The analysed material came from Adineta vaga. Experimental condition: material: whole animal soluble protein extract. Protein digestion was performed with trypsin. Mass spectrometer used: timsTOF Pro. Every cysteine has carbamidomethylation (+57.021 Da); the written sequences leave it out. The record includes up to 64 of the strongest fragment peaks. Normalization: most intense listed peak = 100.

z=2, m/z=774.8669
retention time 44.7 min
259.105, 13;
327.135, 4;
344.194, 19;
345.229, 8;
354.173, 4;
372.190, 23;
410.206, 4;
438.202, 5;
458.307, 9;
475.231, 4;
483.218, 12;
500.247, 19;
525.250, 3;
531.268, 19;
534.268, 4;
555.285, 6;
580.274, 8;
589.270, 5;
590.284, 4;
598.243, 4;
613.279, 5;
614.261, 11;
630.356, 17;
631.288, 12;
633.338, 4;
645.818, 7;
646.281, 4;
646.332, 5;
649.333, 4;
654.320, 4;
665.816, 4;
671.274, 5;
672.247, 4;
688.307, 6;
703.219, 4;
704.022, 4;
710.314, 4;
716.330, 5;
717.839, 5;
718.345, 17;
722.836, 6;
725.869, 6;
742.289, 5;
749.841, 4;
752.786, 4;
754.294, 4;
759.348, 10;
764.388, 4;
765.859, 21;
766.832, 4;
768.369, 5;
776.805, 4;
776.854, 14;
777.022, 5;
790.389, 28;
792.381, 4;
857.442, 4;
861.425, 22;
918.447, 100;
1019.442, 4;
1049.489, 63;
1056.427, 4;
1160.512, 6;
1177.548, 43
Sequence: NAGIQM(ox)GACGDIAVR [confident, 99%]
Calculated monoisotopic mass: 1547.7184 Da | Mass error: +0.5 ppm | Cleavages seen: 7 of 14 | Observed mass: 1547.719 Da | Residues whose order the peaks leave open: A2-M6, G10-D11, A13-R15
Peaks accounted for:
345.23	y3 +AVR
458.31	y4 +I
630.36	y6 +GD
790.39	y7 +C
861.43	y8 +A
918.45	y9 +G
717.84	y14++
631.29	b6
688.31	b7 +G
759.35	b8 +A
613.28	b6-H2O
614.26	b6-NH3
671.27	b7-NH3
765.86	precursor-H2O++